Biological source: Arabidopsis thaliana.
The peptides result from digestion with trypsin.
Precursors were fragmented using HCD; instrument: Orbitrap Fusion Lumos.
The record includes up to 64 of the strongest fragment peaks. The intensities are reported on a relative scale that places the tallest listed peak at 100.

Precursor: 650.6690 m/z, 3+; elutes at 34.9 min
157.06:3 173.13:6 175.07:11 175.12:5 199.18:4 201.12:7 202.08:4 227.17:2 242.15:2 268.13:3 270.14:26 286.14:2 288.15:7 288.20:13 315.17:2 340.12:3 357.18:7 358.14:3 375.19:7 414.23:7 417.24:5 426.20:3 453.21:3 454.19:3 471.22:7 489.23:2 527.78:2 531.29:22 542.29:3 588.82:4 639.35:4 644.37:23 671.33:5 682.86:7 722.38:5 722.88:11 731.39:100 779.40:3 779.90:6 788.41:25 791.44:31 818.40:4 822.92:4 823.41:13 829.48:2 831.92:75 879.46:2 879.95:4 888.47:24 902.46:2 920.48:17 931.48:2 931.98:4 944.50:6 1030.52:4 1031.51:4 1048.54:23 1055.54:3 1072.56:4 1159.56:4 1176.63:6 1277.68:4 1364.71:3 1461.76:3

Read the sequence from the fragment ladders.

The precursor ion at m/z 650.6690 carries charge 3+, so its neutral mass is 1948.985 Da.

With water plus a proton (19.018) as the starting point, the y ladder from the C-terminus reads:
y1 175.12: +156.10 = R
y2 288.20: +113.08 = L/I
y3 417.24: +129.04 = E
y4 531.29: +114.05 = N
y5 644.37: +113.08 = L/I
y6 791.44: +147.07 = F
y7 920.48: +129.04 = E
y8 1048.54: +128.06 = Q
y9 1176.63: +128.09 = K
y10 1277.68: +101.05 = T
y11 1364.71: +87.03 = S
y12 1461.76: +97.05 = P
What is left from the last y ion to MH+: 488.23 = an open gap

The b ions, taken from the N-terminus, build up from a proton (1.007):
b2 175.07: +174.06 = perhaps S + S
b3 288.15: +113.08 = L/I
b4 375.19: +87.04 = S
b5 489.23: +114.04 = N
b(n) 902.46: +413.23 = an open gap
b(n) 1030.52: +128.06 = Q
b(n) 1159.56: +129.04 = E

These singly charged ions give only part of the sequence: [174.06]LSNPSTKQEFLNELR. Leu and Ile weigh the same, so both are written L.

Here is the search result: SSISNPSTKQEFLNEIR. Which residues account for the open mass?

Gap 174.06 -> SS (174.064)
Its calculated mass is 1948.985 Da, and the precursor gives 1948.985.

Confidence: near certain
Fragment ions: b2-H2O (157.06), int(SI-CO) (173.13), b2 (175.07), y1 (175.12), int(SI) (201.12), int(SN) (202.08), int(PST-H2O) (268.13), b3-H2O (270.14), int(PST) (286.14), b3 (288.15), y2 (288.20), int(ISN) (315.17), b4-H2O (357.18), b4 (375.19), int(PSTK) (414.23), y3 (417.24), b5-H2O (471.22), b5 (489.23), y4 (531.29), int(PSTKQ) (542.29), y9++ (588.82), y10++ (639.35), y5 (644.37), int(PSTKQE) (671.33), y11++ (682.86), y12-H2O++ (722.38), y12-NH3++ (722.88), y12++ (731.39), y13-H2O++ (779.40), y13-NH3++ (779.90), y13++ (788.41), y6 (791.44), y14-H2O++ (822.92), y14-NH3++ (823.41), y14++ (831.92), y15-H2O++ (879.46), y15-NH3++ (879.95), y15++ (888.47), b9 (902.46), y7 (920.48), y16++ (931.98), b10 (1030.52), y8-NH3 (1031.51), y8 (1048.54), b11 (1159.56), y9 (1176.63), y10 (1277.68), y11 (1364.71), y12 (1461.76)